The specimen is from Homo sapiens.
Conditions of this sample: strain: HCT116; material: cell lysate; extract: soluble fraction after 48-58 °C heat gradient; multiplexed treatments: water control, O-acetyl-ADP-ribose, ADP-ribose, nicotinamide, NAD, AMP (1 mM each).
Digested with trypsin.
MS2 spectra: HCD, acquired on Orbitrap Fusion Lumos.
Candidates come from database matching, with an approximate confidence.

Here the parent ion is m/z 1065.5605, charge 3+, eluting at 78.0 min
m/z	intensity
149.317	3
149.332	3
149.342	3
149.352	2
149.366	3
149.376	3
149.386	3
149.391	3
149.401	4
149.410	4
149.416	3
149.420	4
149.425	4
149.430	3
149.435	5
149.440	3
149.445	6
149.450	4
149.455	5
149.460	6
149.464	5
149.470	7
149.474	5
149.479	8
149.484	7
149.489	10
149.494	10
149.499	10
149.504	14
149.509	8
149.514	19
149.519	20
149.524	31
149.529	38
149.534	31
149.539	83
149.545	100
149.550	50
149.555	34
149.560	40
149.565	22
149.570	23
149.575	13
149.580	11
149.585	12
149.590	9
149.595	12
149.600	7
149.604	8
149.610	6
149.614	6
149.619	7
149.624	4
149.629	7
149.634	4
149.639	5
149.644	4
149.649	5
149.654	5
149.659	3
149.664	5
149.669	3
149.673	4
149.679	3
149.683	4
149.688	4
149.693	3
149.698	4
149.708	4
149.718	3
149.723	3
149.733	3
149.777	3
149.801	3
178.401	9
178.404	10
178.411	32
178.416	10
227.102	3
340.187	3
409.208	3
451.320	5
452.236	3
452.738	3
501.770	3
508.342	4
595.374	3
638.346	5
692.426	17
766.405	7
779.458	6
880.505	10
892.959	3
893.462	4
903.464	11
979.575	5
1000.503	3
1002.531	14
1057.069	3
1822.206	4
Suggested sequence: [TMTpro]-FADQHVPEISIQDMTAQVTSPSGK[TMTpro]
Probability: 90%
Formula: C127[13C]14H226N32[15N]4O45S | Calculated monoisotopic mass: 3193.6575 Da | Intensity explained: 10% | Backbone bonds with an ion: 12 of 23 | Taxon: Homo sapiens | Neutral mass: 3193.660 Da | Order not shown by the fragments: F1-D3, P7-D13, M14-Q17
Ions assigned: 451.320 = y1; 508.342 = y2; 595.374 = y3; 692.426 = y4; 779.458 = y5; 880.505 = y6; 979.575 = y7; 638.346 = b3; 766.405 = b4; 903.464 = b5; 452.236 = b5^2+; 1002.531 = b6; 501.770 = b6^2+; 892.959 = b13^2+; 452.738 = b5^2+ iso1; 893.462 = b13^2+ iso1